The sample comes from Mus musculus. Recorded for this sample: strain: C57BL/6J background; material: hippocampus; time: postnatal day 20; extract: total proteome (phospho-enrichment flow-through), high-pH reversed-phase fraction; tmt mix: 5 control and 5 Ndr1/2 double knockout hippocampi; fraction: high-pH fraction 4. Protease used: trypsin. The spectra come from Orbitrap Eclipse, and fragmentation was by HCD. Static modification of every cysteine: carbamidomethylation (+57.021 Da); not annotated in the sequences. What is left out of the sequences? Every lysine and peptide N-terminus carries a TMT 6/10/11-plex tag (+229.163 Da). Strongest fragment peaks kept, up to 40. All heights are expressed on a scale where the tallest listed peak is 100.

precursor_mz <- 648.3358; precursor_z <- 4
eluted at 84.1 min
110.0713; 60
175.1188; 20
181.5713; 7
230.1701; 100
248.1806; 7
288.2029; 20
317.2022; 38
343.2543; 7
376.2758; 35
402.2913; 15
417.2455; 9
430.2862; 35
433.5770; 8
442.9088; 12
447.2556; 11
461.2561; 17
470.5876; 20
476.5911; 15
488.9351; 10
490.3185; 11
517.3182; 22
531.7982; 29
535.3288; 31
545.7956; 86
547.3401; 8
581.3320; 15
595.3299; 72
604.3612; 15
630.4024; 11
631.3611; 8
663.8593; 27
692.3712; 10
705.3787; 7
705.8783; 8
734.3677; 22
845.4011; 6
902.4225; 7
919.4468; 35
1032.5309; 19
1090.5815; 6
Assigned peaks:
* 230.1701 = whole tag
* 545.7956 = b7++
* 595.3299 = b8++
* 110.0713 = imm. H
* 919.4468 = y8+
* 663.8593 = b9++
* 734.3677 = y6+
* 288.2029 = y2+
* 175.1188 = y1+
* 1032.5309 = y9+
* 476.5911 = b10+++
* 442.9088 = b9+++
* 417.2455 = y3+
* 705.8783 = b10-H2O++ M+1
* 705.3787 = b10-H2O++
* 343.2543 = b1+
* 902.4225 = y8-NH3+
* 1090.5815 = b7+
* 845.4011 = y7-NH3+
Ranked matches:
1. LGQYRNEVHTMLGQSTEEIR (99%)
Molecular formula: C107[13C]4H181N32[15N]O36S | Error: -1.2 ppm | Backbone bonds with an ion: 11 of 19 | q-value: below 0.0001 | Protein: Apolipoprotein E (Apoe, P08226) | Order not shown by the fragments: G2-E7, G13-Q14, S15-E17